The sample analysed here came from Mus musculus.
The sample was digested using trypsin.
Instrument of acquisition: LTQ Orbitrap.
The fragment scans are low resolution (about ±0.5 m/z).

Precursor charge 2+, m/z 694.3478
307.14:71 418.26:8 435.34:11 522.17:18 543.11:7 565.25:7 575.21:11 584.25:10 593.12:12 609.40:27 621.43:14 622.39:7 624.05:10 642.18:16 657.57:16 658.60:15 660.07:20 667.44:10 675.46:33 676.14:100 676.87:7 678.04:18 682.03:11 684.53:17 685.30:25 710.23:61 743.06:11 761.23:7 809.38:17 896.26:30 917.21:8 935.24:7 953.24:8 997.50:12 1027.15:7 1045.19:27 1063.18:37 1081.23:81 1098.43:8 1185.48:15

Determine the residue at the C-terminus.
K = lysine.

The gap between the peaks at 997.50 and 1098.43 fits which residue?
The two peaks differ by 100.93; this matches threonine (T), residue mass 101.05.

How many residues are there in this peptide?
It has 14 residues.

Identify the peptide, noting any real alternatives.
AMSTTSVTSSQPGK[Label:13C(6)] (prob. 0.99)

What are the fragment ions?
1081.23 [b11+], 307.14 [y3+], 710.23 [y7+], 896.26 [y9+], 609.40 [y6+], 685.30 [prec-H2O++], 660.07 [b7-H2O+], 522.17 [y5+], 678.04 [b7+], 809.38 [y8+], 1185.48 [y12+], 997.50 [y10+], 593.12 [y12++], 435.34 [y4+], 584.25 [y12-H2O++], 1098.43 [y11+], 418.26 [y4-NH3+], 953.24 [b10+], 761.23 [b8-H2O+], 935.24 [b10-H2O+]

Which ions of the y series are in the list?
y3, y4, y5, y6, y7, y8, y9, y10, y11 and y12.